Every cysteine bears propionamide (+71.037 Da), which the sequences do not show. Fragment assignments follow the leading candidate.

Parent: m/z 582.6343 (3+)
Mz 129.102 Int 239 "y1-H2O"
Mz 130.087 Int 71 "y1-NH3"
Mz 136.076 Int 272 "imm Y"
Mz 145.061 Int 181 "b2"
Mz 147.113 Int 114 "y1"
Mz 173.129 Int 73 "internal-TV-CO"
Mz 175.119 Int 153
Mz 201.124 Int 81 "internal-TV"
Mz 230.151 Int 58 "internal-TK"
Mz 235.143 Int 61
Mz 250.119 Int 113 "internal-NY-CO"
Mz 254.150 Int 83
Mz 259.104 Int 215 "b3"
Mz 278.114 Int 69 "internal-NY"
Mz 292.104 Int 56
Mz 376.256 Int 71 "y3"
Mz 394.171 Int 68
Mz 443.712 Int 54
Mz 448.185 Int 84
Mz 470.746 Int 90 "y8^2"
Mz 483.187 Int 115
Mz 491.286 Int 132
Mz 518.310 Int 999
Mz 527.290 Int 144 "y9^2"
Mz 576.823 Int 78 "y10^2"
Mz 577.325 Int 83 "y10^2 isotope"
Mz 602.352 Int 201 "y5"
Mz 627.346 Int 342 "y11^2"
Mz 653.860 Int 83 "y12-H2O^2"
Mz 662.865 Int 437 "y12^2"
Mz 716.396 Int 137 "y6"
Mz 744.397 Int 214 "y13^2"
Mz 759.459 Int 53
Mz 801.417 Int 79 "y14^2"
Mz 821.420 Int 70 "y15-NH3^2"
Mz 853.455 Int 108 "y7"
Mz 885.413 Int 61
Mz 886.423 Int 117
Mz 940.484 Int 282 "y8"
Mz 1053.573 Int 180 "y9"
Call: SGNYATVISHNPETKK, probability 0.99
PTMs: none
Molecular formula: C75H120N22O26
Calculated monoisotopic mass: 1744.8744 Da
Matched intensity: 67%
Bonds covered: 12 of 15
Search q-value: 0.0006
Precursor neutral mass: 1744.881 Da
Peptide ends: one end was not made by the enzyme
Stretches of unproven order: S1-G2, P12-E13, T14-K15

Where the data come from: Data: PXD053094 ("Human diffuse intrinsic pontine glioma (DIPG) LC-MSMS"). Sample: Homo sapiens. The sample: material: anti-Flag immunoprecipitate from whole-cell lysate; extract: Flag affinity pull-down, SDS-PAGE gel bands. The peptides come from proteins digested with trypsin. The instrument in this experiment was Q Exactive HF; ions were fragmented by HCD.